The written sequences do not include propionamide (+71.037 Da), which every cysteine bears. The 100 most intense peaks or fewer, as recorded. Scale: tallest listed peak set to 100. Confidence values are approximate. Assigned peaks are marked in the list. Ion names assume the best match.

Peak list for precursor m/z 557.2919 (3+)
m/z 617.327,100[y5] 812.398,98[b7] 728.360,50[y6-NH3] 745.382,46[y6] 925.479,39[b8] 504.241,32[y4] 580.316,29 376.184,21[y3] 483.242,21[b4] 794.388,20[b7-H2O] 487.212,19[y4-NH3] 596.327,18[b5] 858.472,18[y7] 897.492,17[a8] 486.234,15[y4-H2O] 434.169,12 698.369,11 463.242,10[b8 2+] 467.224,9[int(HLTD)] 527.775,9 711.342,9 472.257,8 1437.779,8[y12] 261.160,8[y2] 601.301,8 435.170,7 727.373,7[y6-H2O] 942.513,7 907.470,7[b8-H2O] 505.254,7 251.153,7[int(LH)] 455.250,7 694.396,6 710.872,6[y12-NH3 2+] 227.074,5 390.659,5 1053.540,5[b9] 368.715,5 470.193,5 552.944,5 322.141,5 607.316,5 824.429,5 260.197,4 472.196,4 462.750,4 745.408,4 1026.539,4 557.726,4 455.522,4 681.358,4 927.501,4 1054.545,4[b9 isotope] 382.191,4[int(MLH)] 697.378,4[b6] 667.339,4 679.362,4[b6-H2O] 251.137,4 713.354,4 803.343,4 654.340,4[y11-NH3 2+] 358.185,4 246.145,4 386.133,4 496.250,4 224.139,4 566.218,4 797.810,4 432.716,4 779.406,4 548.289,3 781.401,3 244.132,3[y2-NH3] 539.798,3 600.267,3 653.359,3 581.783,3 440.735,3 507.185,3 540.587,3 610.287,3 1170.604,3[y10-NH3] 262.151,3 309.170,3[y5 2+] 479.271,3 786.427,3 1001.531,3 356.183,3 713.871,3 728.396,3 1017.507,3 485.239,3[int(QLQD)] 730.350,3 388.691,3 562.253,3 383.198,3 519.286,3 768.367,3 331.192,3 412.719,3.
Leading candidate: TMLHLTDIQLQDNK
ID confidence: firm
Next best: none close
Mods: none
Matched intensity: 65%
Source protein: Phosphatidylinositol-3-phosphatase SAC1 (SACM1L, Q9NTJ5)
Protein positions: 103-116
Measured neutral mass: 1668.854 Da
Stretches of unproven order: T1-M2, L3-H4, N13-K14

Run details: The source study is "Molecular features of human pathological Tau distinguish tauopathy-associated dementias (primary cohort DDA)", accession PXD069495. Biological source: Homo sapiens. Experimental condition: material: cerebral cortex; clinical group: chronic traumatic encephalopathy; extract: sarkosyl-insoluble fraction. The peptides result from digestion with trypsin. Instrument of acquisition: timsTOF Pro.